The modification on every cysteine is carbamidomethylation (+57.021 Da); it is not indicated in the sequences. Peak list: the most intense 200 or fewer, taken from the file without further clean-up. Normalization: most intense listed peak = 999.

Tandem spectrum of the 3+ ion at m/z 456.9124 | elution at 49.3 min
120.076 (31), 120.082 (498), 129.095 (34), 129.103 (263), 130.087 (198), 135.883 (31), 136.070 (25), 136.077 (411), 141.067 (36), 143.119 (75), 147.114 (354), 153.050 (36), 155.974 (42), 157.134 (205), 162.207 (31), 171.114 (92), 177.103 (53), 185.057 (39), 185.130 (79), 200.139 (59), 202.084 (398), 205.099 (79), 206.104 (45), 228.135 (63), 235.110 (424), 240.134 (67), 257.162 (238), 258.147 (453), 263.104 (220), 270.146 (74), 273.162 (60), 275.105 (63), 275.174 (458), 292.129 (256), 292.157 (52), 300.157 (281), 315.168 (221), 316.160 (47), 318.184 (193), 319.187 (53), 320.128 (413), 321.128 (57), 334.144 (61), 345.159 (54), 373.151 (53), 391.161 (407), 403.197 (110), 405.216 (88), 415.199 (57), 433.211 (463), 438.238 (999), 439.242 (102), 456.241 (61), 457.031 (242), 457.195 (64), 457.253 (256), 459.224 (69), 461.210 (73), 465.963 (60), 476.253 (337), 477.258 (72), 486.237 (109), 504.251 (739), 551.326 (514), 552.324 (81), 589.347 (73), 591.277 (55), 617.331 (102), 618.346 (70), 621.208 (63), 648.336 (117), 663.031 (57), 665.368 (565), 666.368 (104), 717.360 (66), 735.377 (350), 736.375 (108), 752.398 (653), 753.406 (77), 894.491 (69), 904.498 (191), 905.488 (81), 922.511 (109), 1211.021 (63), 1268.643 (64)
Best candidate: IADFGLSNLYQK (very high)
Molecular formula: C63H97N15O19; Calculated mass: 1367.7085 Da; Precursor mass error: +5.0 ppm; Bond coverage: 10 of 11; Source protein: NUAK family SNF1-like kinase 1 (NUAK1, O60285); Residues: 194-205; Precursor neutral mass: 1367.715 Da
Ion assignments: y_1 (147.114), y_2 (275.174), y_3 (438.238), y_4 (551.326), y_5 (665.368), y_6 (752.398), y_8 (922.511), b_2 (185.130), b_3 (300.157), b_5 (504.251), b_6 (617.331), y_1-18 (129.103), y_1-17 (130.087), y_2-18 (257.162), y_2-17 (258.147), y_5-17 (648.336), y_6-17 (735.377), y_8-18 (904.498), y_8-17 (905.488), b_5-18 (486.237), a_2 (157.134), a_5 (476.253), internal GL-28 (143.119), internal GL (171.114), internal FG-28 (177.103), internal NL-28 (200.139), internal SN (202.084), internal FG (205.099), internal NL (228.135), internal DF-28 (235.110), internal DF (263.104), internal YQ (292.129), internal LSN (315.168), internal FGL (318.184), internal DFG (320.128), internal ADF (334.144), internal LYQ (405.216), internal DFGL (433.211), imm. F (120.082), imm. Y (136.077), internal FGL 13C (319.187), internal DFG 13C (321.128), y_3 13C (439.242), a_5 13C (477.258), y_4 13C (552.324), y_5 13C (666.368), y_6-17 13C (736.375), y_6 13C (753.406)

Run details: The material is from Homo sapiens. Protein cleavage by trypsin. Fragmentation: HCD.